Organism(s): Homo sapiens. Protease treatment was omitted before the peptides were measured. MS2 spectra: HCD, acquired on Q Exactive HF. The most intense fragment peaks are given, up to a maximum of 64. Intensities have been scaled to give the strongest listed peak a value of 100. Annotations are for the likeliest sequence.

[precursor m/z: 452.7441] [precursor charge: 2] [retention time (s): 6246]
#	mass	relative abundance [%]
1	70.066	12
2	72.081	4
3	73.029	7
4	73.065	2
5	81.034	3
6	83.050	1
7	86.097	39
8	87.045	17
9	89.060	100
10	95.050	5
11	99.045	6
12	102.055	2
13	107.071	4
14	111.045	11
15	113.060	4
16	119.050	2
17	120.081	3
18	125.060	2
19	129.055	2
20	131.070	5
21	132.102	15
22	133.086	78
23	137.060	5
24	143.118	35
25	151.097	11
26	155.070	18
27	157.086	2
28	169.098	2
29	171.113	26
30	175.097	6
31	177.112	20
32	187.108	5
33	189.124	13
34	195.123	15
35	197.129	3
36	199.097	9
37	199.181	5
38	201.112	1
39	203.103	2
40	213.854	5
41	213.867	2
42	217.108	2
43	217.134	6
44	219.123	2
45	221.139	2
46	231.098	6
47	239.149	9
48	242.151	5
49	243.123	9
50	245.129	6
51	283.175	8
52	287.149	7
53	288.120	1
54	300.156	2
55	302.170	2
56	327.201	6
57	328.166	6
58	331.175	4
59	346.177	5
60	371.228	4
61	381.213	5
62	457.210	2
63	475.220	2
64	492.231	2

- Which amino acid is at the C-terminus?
  Leucine or isoleucine, L/I.

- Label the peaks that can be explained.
  - y1 +I, 132.102
- y2 +G, 189.124
- b2 +GL, 171.113
- b3 +A, 242.151
- y3-H2O, 300.156
- a2, 143.118
- int(TEG), 288.120
- int(PFT-H2O), 328.166
- int(PFT), 346.177
- int(PFTE), 475.220
- P immonium, 70.066
- L/I immonium, 86.097
- E immonium, 102.055
- F immonium, 120.081

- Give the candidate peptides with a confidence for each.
  GLAPFTEGI - fairly confident

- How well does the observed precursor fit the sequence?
  The calculated m/z comes out at 452.7424, for an error of +3.8 ppm.

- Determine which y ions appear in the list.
  y1 and y2.